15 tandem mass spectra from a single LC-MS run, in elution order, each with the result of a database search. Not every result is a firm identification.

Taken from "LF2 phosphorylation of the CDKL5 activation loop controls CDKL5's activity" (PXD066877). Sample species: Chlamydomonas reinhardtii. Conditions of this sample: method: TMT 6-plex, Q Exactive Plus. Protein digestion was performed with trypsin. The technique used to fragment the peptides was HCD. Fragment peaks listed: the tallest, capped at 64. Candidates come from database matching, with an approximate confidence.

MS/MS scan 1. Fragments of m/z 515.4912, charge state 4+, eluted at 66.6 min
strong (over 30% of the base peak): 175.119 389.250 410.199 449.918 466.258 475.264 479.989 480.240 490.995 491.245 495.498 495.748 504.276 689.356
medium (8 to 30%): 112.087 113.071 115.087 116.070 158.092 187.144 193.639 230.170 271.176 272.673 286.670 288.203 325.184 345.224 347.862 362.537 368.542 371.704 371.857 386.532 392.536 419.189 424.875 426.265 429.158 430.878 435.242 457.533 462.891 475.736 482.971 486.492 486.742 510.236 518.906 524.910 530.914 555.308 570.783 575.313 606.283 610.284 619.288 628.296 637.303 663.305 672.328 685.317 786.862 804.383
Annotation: [(175.119, "y1"), (288.203, "y2"), (389.250, "y3"), (504.276, "y4"), (575.313, "y5"), (689.356, "y6"), (804.383, "y7"), (610.284, "y11^2"), (193.639, "b1^2"), (286.670, "b3^2"), (419.189, "b9^3"), (457.533, "b10^3"), (158.092, "y1-NH3"), (271.176, "y2-NH3"), (672.328, "y6-NH3"), (426.265, "b2-NH3"), (555.308, "b3-NH3"), (371.704, "b5-H3PO4^2"), (786.862, "b13-H3PO4^2"), (490.995, "prec-H3PO4^4"), (112.087, "R-NH3 immonium"), (230.170, "whole tag"), (491.245, "prec-H3PO4^4 iso1")]
Likeliest peptide: [TMT6plex]-RGETS[Phospho]GRSDDNADTIR
Posterior probability: 60%
Not ruled out: [TMT6plex]-RGET[Phospho]SGRSDDNADTIR (prob. 35%)
Too few site-determining ions to place the modification firmly.

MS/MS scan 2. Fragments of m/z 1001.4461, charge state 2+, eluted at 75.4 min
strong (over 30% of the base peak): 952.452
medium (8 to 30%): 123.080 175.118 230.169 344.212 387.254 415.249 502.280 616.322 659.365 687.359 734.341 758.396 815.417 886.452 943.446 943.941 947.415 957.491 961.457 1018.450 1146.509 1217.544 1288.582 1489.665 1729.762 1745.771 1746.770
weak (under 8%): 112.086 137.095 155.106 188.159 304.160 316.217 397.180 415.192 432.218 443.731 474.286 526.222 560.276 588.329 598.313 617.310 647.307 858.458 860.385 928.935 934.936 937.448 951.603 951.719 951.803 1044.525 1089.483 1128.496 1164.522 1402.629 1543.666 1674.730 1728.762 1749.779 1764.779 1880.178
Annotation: [(175.118, "y1"), (304.160, "y2"), (432.218, "y3"), (560.276, "y5"), (647.307, "y6"), (734.341, "y7"), (344.212, "b1"), (415.249, "b2"), (502.280, "b3"), (616.322, "b4"), (687.359, "b5"), (758.396, "b6"), (815.417, "b7"), (886.452, "b8"), (957.491, "b9"), (1044.525, "b10"), (415.192, "y3-NH3"), (860.385, "y9-H3PO4"), (947.415, "y10-H3PO4"), (1018.450, "y11-H3PO4"), (1089.483, "y12-H3PO4"), (1146.509, "y13-H3PO4"), (1217.544, "y14-H3PO4"), (1288.582, "y15-H3PO4"), (1402.629, "y16-H3PO4"), (1489.665, "y17-H3PO4"), (598.313, "b4-H2O"), (316.217, "a1"), (387.254, "a2"), (474.286, "a3"), (588.329, "a4"), (659.365, "a5"), (858.458, "a8"), (952.452, "prec-H3PO4^2"), (112.086, "R-NH3 immonium"), (230.169, "whole tag")]
Likeliest peptide: [TMT6plex]-NASNAAGAASGS[Phospho]SSGAQER
Posterior probability: 95%

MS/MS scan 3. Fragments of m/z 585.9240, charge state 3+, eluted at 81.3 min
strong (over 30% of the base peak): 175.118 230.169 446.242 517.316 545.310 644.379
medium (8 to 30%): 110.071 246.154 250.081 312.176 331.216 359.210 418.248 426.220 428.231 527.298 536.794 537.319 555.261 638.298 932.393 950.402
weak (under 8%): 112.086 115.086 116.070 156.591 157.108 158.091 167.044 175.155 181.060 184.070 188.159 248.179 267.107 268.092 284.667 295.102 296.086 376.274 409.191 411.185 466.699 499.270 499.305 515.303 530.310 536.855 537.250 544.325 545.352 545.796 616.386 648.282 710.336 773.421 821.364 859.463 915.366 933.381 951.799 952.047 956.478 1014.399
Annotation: [(175.118, "y1"), (312.176, "y2"), (156.591, "y2^2"), (426.220, "y3"), (555.261, "y4"), (359.210, "b1"), (446.242, "b2"), (545.310, "b3"), (644.379, "b4"), (773.421, "b5"), (157.108, "y1-H2O"), (158.091, "y1-NH3"), (409.191, "y3-NH3"), (537.250, "y4-H2O"), (638.298, "y5-CH4SO"), (1014.399, "y8-H3PO4"), (428.231, "b2-H2O"), (527.298, "b3-H2O"), (956.478, "b7-H3PO4"), (331.216, "a1"), (418.248, "a2"), (517.316, "a3"), (616.386, "a4"), (110.071, "H immonium"), (112.086, "R-NH3 immonium"), (230.169, "whole tag")]
Likeliest peptide: [TMT6plex]-ESVVES[Phospho]NM[Oxidation]ENHR
Posterior probability: 99%

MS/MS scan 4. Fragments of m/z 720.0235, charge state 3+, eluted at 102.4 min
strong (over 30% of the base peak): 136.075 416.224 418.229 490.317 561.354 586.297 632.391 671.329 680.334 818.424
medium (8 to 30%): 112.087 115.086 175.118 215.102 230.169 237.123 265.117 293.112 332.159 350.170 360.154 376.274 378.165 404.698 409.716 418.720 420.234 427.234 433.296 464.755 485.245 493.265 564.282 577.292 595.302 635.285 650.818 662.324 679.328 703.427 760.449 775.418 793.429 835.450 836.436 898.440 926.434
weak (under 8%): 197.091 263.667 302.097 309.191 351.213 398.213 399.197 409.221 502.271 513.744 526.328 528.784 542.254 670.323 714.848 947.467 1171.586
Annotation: [(376.274, "y1"), (433.296, "y2"), (490.317, "y3"), (561.354, "y4"), (632.391, "y5"), (703.427, "y6"), (760.449, "y7"), (513.744, "b7^2"), (542.254, "b8^2"), (635.285, "b10^2"), (526.328, "b3-H3PO4"), (263.667, "b3-H3PO4^2"), (404.698, "b5-H2O^2"), (464.755, "b7-H3PO4^2"), (493.265, "b8-H3PO4^2"), (528.784, "b9-H3PO4^2"), (1171.586, "b10-H3PO4"), (586.297, "b10-H3PO4^2"), (650.818, "b11-H3PO4^2"), (679.328, "b12-H3PO4^2"), (714.848, "b13-H3PO4^2"), (302.097, "int(DEG)"), (112.087, "R-NH3 immonium"), (230.169, "whole tag")]
Likeliest peptide: [TMT6plex]-RAS[Phospho]TTAEGADEGAAAGGK[TMT6plex]
Posterior probability: 80%
Not ruled out: [TMT6plex]-RASTT[Phospho]AEGADEGAAAGGK[TMT6plex] (prob. 10%); [TMT6plex]-RAST[Phospho]TAEGADEGAAAGGK[TMT6plex] (prob. 5%)
Too few site-determining ions to place the modification firmly.

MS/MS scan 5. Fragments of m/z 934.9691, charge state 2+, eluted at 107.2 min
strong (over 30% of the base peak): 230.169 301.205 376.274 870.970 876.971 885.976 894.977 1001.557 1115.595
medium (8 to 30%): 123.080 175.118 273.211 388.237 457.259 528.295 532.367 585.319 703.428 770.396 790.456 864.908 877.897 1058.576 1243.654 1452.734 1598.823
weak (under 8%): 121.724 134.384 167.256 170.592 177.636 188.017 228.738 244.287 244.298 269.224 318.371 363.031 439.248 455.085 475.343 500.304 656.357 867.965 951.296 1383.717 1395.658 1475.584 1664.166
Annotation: [(376.274, "y1"), (475.343, "y2"), (532.367, "y3"), (703.428, "y6"), (790.456, "y7"), (1001.557, "y10"), (1058.576, "y11"), (1115.595, "y12"), (1243.654, "y14"), (301.205, "b1"), (388.237, "b2"), (1383.717, "y16-H3PO4"), (457.259, "b3-H3PO4"), (528.295, "b4-H3PO4"), (585.319, "b5-H3PO4"), (656.357, "b6-H3PO4"), (770.396, "b8-H3PO4"), (1395.658, "b17-H3PO4"), (273.211, "a1"), (885.976, "prec-H3PO4^2"), (230.169, "whole tag")]
Likeliest peptide: [TMT6plex]-ASS[Phospho]AGAGGPGGSGGGGVK[TMT6plex]
Posterior probability: 99%

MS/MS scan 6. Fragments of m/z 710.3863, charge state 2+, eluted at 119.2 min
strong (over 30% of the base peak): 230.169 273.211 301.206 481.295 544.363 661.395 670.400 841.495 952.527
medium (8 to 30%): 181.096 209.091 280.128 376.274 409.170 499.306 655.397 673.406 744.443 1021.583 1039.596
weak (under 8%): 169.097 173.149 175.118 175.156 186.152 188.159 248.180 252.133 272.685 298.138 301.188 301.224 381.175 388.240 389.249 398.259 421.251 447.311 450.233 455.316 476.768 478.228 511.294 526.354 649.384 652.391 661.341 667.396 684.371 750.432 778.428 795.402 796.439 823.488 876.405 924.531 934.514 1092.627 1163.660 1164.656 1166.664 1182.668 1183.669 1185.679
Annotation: [(376.274, "y1"), (447.311, "y2"), (544.363, "y3"), (673.406, "y4"), (744.443, "y5"), (841.495, "y6"), (421.251, "y6^2"), (301.206, "b1"), (398.259, "b2"), (876.405, "b6"), (526.354, "y3-H2O"), (655.397, "y4-H2O"), (823.488, "y6-H2O"), (924.531, "y7-H3PO4"), (1021.583, "y8-H3PO4"), (511.294, "y8-H3PO4^2"), (481.295, "b3-H3PO4"), (649.384, "b5-H3PO4"), (778.428, "b6-H3PO4"), (273.211, "a1"), (661.395, "prec-H3PO4^2"), (169.097, "int(PA)"), (280.128, "int(PAE-H2O)"), (298.138, "int(PAE)"), (230.169, "whole tag")]
Likeliest peptide: [TMT6plex]-APT[Phospho]PAEPAK[TMT6plex]
Posterior probability: 99%

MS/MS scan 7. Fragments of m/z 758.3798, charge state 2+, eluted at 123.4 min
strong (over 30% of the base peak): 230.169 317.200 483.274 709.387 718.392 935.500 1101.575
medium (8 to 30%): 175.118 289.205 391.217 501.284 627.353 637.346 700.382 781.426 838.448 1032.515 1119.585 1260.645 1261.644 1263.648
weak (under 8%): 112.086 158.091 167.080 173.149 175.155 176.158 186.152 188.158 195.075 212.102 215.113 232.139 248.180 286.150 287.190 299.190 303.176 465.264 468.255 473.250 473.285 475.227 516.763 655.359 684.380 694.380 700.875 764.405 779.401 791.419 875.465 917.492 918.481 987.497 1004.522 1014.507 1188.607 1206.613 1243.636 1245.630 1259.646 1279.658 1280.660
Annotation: [(175.118, "y1"), (232.139, "y2"), (303.176, "y3"), (473.285, "y5"), (627.353, "y7"), (684.380, "y8"), (781.426, "y9"), (391.217, "y9^2"), (838.448, "y10"), (935.500, "y11"), (468.255, "y11^2"), (317.200, "b1"), (158.091, "y1-NH3"), (215.113, "y2-NH3"), (286.150, "y3-NH3"), (764.405, "y9-NH3"), (918.481, "y11-NH3"), (1004.522, "y12-H3PO4"), (1101.575, "y13-H3PO4"), (483.274, "b3-H3PO4"), (637.346, "b5-H3PO4"), (791.419, "b7-H3PO4"), (289.205, "a1"), (709.387, "prec-H3PO4^2"), (212.102, "int(GPG)"), (112.086, "R-NH3 immonium"), (230.169, "whole tag")]
Likeliest peptide: [TMT6plex]-SPS[Phospho]PGPGPGGLAGR
Posterior probability: 99%

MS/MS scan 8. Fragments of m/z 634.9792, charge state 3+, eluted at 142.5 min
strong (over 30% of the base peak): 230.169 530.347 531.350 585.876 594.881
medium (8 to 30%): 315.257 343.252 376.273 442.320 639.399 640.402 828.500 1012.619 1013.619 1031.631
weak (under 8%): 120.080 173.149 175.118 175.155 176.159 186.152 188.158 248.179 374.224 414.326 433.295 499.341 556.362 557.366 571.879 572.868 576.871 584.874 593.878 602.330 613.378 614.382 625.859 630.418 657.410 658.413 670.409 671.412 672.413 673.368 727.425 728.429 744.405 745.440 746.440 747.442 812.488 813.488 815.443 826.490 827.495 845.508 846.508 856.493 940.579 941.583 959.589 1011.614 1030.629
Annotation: [(175.118, "y1"), (602.330, "b4"), (673.368, "b5"), (744.405, "b6"), (815.443, "b7"), (120.080, "F immonium"), (230.169, "whole tag")]
Likeliest peptide: [TMT6plex]-TAAEAAAFATAT[Phospho]ERGR
Posterior probability: 55%
Not ruled out: [TMT6plex]-TAAEAAAFAT[Phospho]ATERGR (prob. 30%)
Too few site-determining ions to place the modification firmly.

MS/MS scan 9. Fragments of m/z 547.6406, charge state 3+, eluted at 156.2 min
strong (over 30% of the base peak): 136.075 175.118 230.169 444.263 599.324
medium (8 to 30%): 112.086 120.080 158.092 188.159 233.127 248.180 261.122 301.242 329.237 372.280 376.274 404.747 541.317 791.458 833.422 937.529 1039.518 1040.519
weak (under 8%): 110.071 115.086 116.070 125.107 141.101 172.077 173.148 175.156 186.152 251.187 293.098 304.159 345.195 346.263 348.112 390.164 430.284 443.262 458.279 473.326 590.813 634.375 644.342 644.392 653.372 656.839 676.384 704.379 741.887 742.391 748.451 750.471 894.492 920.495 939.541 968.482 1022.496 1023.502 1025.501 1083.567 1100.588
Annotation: [(175.118, "y1"), (304.159, "y2"), (404.747, "y4^2"), (937.529, "y5"), (1100.588, "y6"), (599.324, "y7^2"), (656.839, "y8^2"), (329.237, "b1"), (444.263, "b2"), (541.317, "b3"), (704.379, "b4"), (833.422, "b5"), (158.092, "y1-NH3"), (644.392, "y3-NH3"), (791.458, "y4-NH3"), (920.495, "y5-NH3"), (1083.567, "y6-NH3"), (590.813, "y7-NH3^2"), (301.242, "a1"), (676.384, "a4"), (233.127, "int(PY-CO)"), (261.122, "int(PY)"), (390.164, "int(PYE)"), (634.375, "int(EFK[TMT6plex])"), (894.492, "int(PYEFK[TMT6plex])"), (112.086, "R-NH3 immonium"), (120.080, "F immonium"), (136.075, "Y immonium"), (230.169, "whole tag")]
Likeliest peptide: [TMT6plex]-VDPYEFK[TMT6plex]ER
Posterior probability: 99%

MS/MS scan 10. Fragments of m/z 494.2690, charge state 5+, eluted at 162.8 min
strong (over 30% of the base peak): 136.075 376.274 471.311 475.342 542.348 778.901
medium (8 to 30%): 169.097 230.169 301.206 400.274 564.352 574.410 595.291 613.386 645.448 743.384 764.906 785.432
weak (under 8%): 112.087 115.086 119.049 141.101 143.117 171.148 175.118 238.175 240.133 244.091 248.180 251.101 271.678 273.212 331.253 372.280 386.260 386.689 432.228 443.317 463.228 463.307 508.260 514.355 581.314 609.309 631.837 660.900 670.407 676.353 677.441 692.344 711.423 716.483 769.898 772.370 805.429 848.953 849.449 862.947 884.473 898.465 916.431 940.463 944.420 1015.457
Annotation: [(376.274, "y1"), (475.342, "y2"), (238.175, "y2^2"), (574.410, "y3"), (645.448, "y4"), (716.483, "y5"), (301.206, "b1"), (400.274, "b2"), (471.311, "b3"), (542.348, "b4"), (613.386, "b5"), (670.407, "b6"), (785.432, "b7"), (631.837, "b11^2"), (660.900, "y12-H3PO4^2"), (711.423, "y13-H3PO4^2"), (743.384, "b14-H3PO4^2"), (778.901, "b15-H3PO4^2"), (862.947, "b17-H3PO4^2"), (898.465, "b18-H3PO4^2"), (273.212, "a1"), (372.280, "a2"), (443.317, "a3"), (514.355, "a4"), (141.101, "int(AP-CO)"), (169.097, "int(AP)"), (240.133, "int(APA)"), (244.091, "int(AGD)"), (112.087, "R-NH3 immonium"), (136.075, "Y immonium"), (230.169, "whole tag")]
Likeliest peptide: [TMT6plex]-AVAAAGDYTGRPGS[Phospho]APAAVVK[TMT6plex]
Posterior probability: 98%

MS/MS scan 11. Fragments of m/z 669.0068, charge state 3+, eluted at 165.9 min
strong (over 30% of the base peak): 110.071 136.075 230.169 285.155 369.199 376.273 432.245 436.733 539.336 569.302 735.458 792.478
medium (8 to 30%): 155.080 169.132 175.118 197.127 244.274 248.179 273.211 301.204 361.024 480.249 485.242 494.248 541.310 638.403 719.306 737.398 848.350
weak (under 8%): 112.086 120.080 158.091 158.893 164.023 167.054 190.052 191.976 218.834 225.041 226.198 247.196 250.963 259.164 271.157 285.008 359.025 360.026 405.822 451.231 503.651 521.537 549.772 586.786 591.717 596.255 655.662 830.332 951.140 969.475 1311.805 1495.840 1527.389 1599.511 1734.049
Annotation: [(376.273, "y1"), (539.336, "y2"), (638.403, "y3"), (735.458, "y4"), (792.478, "y5"), (301.204, "b1"), (432.245, "b2"), (569.302, "b3"), (285.155, "b3^2"), (737.398, "b5-H3PO4"), (369.199, "b5-H3PO4^2"), (494.248, "b7-H3PO4^2"), (586.786, "b9-H3PO4^2"), (273.211, "a1"), (541.310, "a3"), (155.080, "int(GP)"), (169.132, "int(PV-CO)"), (197.127, "int(PV)"), (110.071, "H immonium"), (136.075, "Y immonium"), (230.169, "whole tag")]
Likeliest peptide: [TMT6plex]-AMHVS[Phospho]YSQGPVYK[TMT6plex]
Posterior probability: 98%

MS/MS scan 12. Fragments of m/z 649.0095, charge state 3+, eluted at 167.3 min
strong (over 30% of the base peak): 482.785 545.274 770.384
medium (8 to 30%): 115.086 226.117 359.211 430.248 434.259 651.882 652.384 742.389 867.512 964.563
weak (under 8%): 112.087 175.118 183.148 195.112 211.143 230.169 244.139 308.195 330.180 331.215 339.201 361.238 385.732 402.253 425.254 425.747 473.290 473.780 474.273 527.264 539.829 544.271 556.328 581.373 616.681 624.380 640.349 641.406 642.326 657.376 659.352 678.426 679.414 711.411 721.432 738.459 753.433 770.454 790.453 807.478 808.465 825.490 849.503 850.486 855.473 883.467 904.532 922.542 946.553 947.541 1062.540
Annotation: [(175.118, "y1"), (1062.540, "y9"), (359.211, "b1"), (430.248, "b2"), (545.274, "b3"), (642.326, "b4"), (770.384, "b5"), (883.467, "b6"), (244.139, "y2-H3PO4"), (556.328, "y5-H3PO4"), (657.376, "y6-H3PO4"), (770.454, "y7-H3PO4"), (385.732, "y7-H3PO4^2"), (867.512, "y8-H3PO4"), (434.259, "y8-H3PO4^2"), (964.563, "y9-H3PO4"), (482.785, "y9-H3PO4^2"), (651.882, "y12-H3PO4^2"), (527.264, "b3-H2O"), (331.215, "a1"), (402.253, "a2"), (742.389, "a5"), (855.473, "a6"), (183.148, "int(LP-CO)"), (195.112, "int(PP)"), (211.143, "int(LP)"), (226.117, "int(PQ)"), (308.195, "int(LPP)"), (339.201, "int(PQL)"), (624.380, "int(PLTGVR)"), (112.087, "R-NH3 immonium"), (230.169, "whole tag"), (652.384, "y12-H3PO4^2 iso1")]
Likeliest peptide: [TMT6plex]-EADPQLPPLTGVRS[Phospho]R
Posterior probability: 95%

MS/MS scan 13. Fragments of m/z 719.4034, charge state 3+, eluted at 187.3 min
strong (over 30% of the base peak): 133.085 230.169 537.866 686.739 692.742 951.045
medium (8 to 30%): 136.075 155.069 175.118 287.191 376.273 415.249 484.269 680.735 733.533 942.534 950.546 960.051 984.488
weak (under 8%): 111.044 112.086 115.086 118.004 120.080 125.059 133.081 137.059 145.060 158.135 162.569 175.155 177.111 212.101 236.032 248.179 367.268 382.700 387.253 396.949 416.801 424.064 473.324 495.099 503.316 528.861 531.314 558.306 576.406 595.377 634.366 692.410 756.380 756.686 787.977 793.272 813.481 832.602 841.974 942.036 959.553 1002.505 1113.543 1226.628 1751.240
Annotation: [(376.273, "y1"), (733.533, "y2"), (367.268, "y2^2"), (832.602, "y3"), (416.801, "y3^2"), (537.866, "y5^2"), (595.377, "y6^2"), (787.977, "y10^2"), (287.191, "b1"), (415.249, "b2"), (528.861, "y5-H2O^2"), (484.269, "b3-H3PO4"), (756.380, "b6-H3PO4"), (984.488, "b8-H3PO4"), (1113.543, "b9-H3PO4"), (1226.628, "b10-H3PO4"), (841.974, "b12-H3PO4^2"), (387.253, "a2"), (686.739, "prec-H3PO4^3"), (230.169, "whole tag")]
Likeliest peptide: [TMT6plex]-GQS[Phospho]SANLDELVK[TMT6plex]K[TMT6plex]
Posterior probability: 95%

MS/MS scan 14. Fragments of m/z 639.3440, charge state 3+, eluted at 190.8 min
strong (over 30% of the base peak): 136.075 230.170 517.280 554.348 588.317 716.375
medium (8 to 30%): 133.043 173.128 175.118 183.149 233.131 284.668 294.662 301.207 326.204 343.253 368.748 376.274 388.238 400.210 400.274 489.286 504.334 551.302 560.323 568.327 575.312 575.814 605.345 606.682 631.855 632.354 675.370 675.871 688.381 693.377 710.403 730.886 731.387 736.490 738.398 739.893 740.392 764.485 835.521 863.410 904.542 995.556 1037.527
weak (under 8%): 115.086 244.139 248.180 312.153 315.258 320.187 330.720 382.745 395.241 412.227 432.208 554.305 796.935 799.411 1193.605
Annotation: [(175.118, "y1"), (343.253, "b1"), (400.274, "b2"), (554.348, "b4"), (764.485, "b6"), (835.521, "b7"), (995.556, "b8"), (244.139, "y2-H3PO4"), (568.327, "y5-H3PO4"), (284.668, "y5-H3PO4^2"), (320.187, "y6-H3PO4^2"), (710.403, "y7-H3PO4"), (738.398, "y15-H3PO4^2"), (315.258, "a1"), (736.490, "a6"), (606.682, "prec-H3PO4^3"), (133.043, "C(cam) immonium"), (230.170, "whole tag")]
Likeliest peptide: [TMT6plex]-LGPGPIAC[Carbamidomethyl]LAAPARS[Phospho]R
Posterior probability: 99%

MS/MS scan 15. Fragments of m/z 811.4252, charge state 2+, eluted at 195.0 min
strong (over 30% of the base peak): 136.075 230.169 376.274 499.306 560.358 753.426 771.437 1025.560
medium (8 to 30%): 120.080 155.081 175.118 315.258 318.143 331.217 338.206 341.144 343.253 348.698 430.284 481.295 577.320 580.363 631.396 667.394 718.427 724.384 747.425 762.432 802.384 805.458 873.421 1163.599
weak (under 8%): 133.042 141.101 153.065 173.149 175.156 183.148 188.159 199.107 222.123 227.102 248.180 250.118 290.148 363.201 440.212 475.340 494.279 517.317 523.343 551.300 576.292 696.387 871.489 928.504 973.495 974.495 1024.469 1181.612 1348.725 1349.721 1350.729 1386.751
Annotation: [(376.274, "y1"), (523.343, "y2"), (580.363, "y3"), (667.394, "y4"), (871.489, "y6"), (928.504, "y7"), (1025.560, "y8"), (343.253, "b1"), (430.284, "b2"), (1181.612, "y10-H3PO4"), (499.306, "b3-H3PO4"), (1024.469, "b8-H2O"), (315.258, "a1"), (762.432, "prec-H3PO4^2"), (120.080, "F immonium"), (230.169, "whole tag")]
Likeliest peptide: [TMT6plex]-LSS[Phospho]PGGFSGFK[TMT6plex]
Posterior probability: 99%